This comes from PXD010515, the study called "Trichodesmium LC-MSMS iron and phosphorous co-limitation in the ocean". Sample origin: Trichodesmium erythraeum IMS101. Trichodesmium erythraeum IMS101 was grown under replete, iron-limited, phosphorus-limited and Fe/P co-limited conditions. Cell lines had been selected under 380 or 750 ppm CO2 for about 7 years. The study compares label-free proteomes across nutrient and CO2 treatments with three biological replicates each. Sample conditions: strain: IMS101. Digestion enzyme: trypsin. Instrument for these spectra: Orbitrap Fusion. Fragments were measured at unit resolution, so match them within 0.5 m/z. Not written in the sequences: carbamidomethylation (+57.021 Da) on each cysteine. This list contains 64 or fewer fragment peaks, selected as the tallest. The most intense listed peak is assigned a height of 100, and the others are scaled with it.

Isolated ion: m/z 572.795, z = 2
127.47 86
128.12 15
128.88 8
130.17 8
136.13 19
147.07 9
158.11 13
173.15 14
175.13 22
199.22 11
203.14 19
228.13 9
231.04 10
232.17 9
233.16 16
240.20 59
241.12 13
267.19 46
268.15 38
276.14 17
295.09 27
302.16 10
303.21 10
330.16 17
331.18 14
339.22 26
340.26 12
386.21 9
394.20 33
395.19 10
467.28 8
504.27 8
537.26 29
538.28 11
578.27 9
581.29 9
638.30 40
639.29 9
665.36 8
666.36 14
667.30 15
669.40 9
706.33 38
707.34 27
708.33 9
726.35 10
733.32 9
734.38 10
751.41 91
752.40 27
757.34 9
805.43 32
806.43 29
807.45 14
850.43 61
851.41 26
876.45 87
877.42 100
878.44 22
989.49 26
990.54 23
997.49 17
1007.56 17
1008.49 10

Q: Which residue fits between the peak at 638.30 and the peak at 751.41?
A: gap=113.11; residue=leucine or isoleucine (L/I); residue mass=113.08

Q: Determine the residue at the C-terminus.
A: Arginine (R)

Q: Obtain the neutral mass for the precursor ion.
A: 1143.575 Da, where the mass equals 2 times (m/z − 1.00728).

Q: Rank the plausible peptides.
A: M(ox)FVLTAQYR
Posterior probability: 0.99
Could also be: none in contention

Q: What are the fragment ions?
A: [(751.41, "y6"), (850.43, "y7"), (267.19, "a2"), (638.30, "y5"), (394.20, "b3"), (537.26, "y4"), (295.09, "b2"), (752.40, "y6 isotope"), (851.41, "y7 isotope"), (175.13, "y1"), (136.13, "imm Y"), (997.49, "y8"), (158.11, "y1-NH3"), (538.28, "y4 isotope"), (734.38, "y6-NH3"), (395.19, "b3 isotope"), (639.29, "y5 isotope")]